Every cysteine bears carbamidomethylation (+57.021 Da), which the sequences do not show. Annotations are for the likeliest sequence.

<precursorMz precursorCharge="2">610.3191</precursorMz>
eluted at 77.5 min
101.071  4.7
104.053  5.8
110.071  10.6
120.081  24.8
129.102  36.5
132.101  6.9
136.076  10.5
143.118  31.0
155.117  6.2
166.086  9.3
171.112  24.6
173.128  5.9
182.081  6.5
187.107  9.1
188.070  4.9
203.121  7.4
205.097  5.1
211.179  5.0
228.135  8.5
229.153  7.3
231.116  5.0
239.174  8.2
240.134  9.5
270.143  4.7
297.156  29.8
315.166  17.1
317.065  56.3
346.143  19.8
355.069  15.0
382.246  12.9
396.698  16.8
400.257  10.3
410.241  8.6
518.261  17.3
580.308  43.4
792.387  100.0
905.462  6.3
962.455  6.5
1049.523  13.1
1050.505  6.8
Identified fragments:
182.08  y1 +Y
580.31  y4 +ERL
792.39  y6 +PD
396.70  y6(2+)
1049.52  y9 +GSI
171.11  b2 +GL
228.14  b3 +G
315.17  b4 +S
297.16  b4-H2O
410.24  b5-H2O
143.12  a2
136.08  immonium Y
Rank 1: GLGSIPDERLY
Match probability: 0.99
Also possible: none in contention
Mods: none; Formula: C54H86N14O18; Calculated monoisotopic mass: 1218.6245 Da; Precursor error: -0.7 ppm; Matched intensity: 49%; Bond coverage: 6 of 10; Measured neutral mass: 1218.624 Da; Order not fixed by the main ion series: G1-L2, P6-D7, E8-L10

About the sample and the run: The sample was sourced from Homo sapiens. Experimental condition: material: prefrontal cortex, sarkosyl-insoluble filament extract; clinical group: FTLD-TDP type C; extract: sarkosyl-insoluble, chymotrypsin digest; fraction: 2. The digestion used chymotrypsin. Run on Q Exactive Plus, fragmented with HCD.